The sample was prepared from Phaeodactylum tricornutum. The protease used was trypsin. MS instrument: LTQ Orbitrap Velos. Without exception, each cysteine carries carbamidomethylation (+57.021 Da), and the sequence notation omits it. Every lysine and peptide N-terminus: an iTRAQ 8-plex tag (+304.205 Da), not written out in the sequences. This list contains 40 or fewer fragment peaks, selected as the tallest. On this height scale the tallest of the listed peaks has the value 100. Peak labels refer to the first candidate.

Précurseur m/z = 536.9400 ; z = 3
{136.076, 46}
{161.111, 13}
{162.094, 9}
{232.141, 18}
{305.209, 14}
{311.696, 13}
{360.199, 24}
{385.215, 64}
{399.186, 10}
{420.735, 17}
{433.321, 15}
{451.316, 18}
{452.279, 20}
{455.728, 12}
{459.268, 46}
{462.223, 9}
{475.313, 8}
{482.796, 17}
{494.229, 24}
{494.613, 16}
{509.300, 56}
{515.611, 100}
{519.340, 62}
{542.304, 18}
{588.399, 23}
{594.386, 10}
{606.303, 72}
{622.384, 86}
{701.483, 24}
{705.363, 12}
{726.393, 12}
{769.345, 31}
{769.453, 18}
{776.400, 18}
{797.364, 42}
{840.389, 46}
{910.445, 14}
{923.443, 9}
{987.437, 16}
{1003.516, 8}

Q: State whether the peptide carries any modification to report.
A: Yes. Mods: oxidation on M4 and oxidation on M7.

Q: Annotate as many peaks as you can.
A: y2 (232.141) | y3 (360.199) | y4 (459.268) | y5 (606.303) | y7 (840.389) | y8 (987.437) | y8++ (494.229) | b1 (452.279) | b2 (509.300) | b3 (622.384) | b6 (1003.516) | y5-CH4SO (542.304) | y6-CH4SO (705.363) | y7-CH4SO (776.400) | y8-CH4SO (923.443) | y8-CH4SO++ (462.223) | a3 (594.386) | p-CH4SO+++ (515.611) | imm(Y) (136.076)

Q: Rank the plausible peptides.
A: FGLM(+15.99)AYM(+15.99)VQGR
Certainty: 0.99

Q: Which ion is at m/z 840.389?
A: The ion observed at m/z 840.389 is y7. It represents the last 7 residues (AYMVQGR), charge 1+.

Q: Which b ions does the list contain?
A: b1, b2, b3 and b6.